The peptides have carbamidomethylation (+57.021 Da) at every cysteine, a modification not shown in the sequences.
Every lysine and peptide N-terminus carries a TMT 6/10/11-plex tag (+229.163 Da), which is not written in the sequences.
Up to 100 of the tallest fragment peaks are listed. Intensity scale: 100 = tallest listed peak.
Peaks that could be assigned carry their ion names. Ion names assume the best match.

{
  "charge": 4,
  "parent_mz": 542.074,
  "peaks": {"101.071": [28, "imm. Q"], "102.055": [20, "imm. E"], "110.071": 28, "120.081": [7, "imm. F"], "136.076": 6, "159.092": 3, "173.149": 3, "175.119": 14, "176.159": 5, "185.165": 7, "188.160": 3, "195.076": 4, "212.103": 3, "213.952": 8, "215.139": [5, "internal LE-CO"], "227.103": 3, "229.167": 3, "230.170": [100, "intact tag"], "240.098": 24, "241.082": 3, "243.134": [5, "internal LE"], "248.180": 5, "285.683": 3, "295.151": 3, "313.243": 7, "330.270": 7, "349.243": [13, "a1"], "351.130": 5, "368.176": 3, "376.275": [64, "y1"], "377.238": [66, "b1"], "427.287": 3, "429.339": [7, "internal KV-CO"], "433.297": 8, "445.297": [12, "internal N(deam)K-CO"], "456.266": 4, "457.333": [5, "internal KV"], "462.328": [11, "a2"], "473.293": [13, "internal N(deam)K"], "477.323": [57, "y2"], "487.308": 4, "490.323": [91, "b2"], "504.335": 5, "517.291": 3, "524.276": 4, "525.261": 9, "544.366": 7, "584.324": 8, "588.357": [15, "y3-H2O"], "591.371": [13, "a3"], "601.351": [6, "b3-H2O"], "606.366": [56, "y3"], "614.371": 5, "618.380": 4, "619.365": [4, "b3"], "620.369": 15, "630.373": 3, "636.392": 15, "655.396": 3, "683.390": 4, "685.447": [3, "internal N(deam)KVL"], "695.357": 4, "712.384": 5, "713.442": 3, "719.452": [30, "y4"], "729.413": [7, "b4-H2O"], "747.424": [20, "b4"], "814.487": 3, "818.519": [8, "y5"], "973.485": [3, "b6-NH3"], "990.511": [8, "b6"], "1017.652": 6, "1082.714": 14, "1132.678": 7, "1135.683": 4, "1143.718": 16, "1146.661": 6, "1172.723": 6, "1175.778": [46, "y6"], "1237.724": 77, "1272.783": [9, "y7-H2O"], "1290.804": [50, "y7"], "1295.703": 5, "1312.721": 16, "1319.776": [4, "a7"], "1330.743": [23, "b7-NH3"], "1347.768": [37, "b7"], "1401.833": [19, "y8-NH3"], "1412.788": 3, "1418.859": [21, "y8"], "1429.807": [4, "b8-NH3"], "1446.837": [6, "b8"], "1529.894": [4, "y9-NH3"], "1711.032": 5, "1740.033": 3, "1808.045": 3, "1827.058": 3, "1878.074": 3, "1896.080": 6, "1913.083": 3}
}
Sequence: FLEQQN(deam)KVLETK
Confidence: 0.90
Runners-up: FLEQQ(deam)NKVLETK (confidence 0.05)
Positional isomers that this scan does not fully resolve.
Modifications: deamidation on N6 | Formula: C90[13C]12H168N19[15N]3O28 | Explained intensity: 67% | Cleavages seen: 11 of 11

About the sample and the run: Organism(s): Homo sapiens. Protease for the digest: trypsin. The experiment used Q Exactive HF-X as its mass spectrometer. The peak lists were processed by MaxQuant, which moves fragments of known charge to their 1+ m/z.